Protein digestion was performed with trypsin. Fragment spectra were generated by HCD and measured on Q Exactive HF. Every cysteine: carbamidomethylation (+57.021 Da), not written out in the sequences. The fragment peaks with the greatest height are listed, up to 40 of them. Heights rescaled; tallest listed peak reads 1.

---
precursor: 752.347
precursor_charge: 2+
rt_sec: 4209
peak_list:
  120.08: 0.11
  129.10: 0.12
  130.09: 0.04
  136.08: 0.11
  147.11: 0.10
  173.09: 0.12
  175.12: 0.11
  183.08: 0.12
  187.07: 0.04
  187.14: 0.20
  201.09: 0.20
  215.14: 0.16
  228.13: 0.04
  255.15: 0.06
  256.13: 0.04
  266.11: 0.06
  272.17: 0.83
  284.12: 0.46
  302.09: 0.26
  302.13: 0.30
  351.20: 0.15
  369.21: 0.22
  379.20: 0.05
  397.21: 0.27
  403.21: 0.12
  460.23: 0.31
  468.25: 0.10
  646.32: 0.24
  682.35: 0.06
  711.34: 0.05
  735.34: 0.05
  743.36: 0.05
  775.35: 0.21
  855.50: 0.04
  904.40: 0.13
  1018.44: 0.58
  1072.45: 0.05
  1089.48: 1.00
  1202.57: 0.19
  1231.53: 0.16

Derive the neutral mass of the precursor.
1502.679 Da, i.e. (m/z − 1.00728) × 2.

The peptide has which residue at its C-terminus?
Arginine, i.e. R.

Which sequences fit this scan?
EATIANEEWGMPR
Confidence: confident, 99%

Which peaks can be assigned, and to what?
173.09: a2
175.12: y1
183.08: b2-H2O
187.14: int(TI-CO)
201.09: b2
215.14: int(TI)
255.15: y2-NH3
272.17: y2
284.12: b3-H2O
302.13: b3
397.21: b4-H2O
403.21: y3
460.23: y4
468.25: b5-H2O
646.32: y5
711.34: b7-H2O
775.35: y6
904.40: y7
1018.44: y8
1072.45: y9-NH3
1089.48: y9
1202.57: y10